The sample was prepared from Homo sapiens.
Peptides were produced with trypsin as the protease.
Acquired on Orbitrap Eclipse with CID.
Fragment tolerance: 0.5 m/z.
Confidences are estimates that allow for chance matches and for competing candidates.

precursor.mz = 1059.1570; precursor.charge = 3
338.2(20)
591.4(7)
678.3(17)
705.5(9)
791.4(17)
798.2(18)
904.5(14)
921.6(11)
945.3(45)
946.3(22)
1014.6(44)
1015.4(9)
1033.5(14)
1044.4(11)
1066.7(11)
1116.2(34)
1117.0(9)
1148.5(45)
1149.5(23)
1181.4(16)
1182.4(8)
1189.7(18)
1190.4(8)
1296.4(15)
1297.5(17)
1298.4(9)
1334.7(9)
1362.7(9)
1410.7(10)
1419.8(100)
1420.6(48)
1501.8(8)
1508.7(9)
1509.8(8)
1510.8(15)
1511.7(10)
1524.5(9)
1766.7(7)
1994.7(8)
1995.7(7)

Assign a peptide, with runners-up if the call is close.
{"[TMTpro]-SSAQLLEDWGMEDIDHVFSEEDYR": "99%"}

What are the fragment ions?
y2 = 338.2, y6 = 798.2, y7 = 945.3, y8 = 1044.4, y9 = 1181.4, y9 2+ = 591.4, y10 = 1296.4, y11 2+ = 705.5, y12 = 1524.5, y15 2+ = 921.6, y16 2+ = 1014.6, b4 = 678.3, b5 = 791.4, b6 = 904.5, b7 = 1033.5, b8 = 1148.5, b9 = 1334.7, b16 2+ = 1066.7, b17 2+ = 1116.2, b18 2+ = 1189.7, b20 2+ = 1297.5, b22 2+ = 1419.8, b22-H2O 2+ = 1410.7, y7 isotope = 946.3, b8 isotope = 1149.5, y9 isotope = 1182.4

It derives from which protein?
Chromodomain-helicase-DNA-binding protein 4 (CHD4, Q14839), residues 150 to 173.

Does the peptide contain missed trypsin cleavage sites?
None were missed.

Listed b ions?
b4, b5, b6, b7, b8, b9, b16, b17, b18, b20 and b22.